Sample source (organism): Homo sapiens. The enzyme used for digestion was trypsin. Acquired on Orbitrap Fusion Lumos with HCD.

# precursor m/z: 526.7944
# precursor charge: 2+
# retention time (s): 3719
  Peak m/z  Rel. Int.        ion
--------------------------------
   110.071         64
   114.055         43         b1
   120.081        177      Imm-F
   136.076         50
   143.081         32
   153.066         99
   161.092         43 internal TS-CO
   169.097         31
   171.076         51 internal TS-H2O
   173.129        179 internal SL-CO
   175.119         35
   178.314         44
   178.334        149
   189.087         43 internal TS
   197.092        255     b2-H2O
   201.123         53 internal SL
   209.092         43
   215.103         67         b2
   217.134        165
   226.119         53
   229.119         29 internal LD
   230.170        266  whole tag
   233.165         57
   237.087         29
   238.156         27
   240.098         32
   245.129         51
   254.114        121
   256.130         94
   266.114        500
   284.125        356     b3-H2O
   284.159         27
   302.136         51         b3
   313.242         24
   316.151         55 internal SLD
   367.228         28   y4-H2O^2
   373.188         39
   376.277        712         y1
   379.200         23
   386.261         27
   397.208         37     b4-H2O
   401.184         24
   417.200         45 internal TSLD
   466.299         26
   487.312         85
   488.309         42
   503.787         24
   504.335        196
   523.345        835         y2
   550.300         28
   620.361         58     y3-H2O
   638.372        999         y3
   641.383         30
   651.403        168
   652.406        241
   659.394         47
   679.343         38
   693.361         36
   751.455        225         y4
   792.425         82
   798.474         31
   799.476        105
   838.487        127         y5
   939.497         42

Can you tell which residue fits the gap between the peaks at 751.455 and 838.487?
Between the peaks lies a gap of 87.032, matching serine (S), for which the residue mass is 87.032.

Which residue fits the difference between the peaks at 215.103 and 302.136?
The residue matching the gap of 87.033 is serine (S), residue mass 87.032.

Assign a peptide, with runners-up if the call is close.
(+42.01)-ATSLDFK(+229.16), 0.99